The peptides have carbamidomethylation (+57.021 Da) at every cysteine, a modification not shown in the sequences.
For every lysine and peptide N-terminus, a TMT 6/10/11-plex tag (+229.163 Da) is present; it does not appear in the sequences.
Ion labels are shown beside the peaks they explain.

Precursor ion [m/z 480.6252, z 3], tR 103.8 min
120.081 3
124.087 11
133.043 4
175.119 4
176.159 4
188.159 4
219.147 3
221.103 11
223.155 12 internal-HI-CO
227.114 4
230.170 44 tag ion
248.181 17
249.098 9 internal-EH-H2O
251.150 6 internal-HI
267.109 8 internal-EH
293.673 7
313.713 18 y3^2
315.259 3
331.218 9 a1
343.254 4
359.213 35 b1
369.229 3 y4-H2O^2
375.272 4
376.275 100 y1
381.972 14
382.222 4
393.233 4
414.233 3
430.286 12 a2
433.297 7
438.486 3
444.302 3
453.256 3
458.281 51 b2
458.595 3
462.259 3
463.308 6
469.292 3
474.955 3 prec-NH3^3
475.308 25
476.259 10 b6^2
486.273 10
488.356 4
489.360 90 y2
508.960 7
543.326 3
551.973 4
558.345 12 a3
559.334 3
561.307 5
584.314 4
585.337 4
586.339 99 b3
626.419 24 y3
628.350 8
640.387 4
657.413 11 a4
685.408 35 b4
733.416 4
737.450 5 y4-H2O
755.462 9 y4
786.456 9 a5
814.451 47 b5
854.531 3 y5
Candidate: EVQVEHIK, 99%
Modified residues: only the fixed ones; Molecular formula: C59[13C]8H112N14[15N]2O18; Theoretical neutral mass: 1438.8550 Da; Error: -0.8 ppm; Share of listed intensity explained: 75%; Cleavages seen: 7 of 7; Protein: Carboxymethylenebutenolidase homolog (CMBL, Q96DG6); Location: 24-31

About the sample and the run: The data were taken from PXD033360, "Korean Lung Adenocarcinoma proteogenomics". The origin of the sample is Homo sapiens. Sample details: material: lung tissue; clinical group: never-smoker lung adenocarcinoma without EGFR or ALK alteration; extract: tryptic peptides, high-pH reversed-phase fraction, global proteome; fraction: 8. enzyme=trypsin. The measurements used Q Exactive as the mass spectrometer and HCD for fragmentation.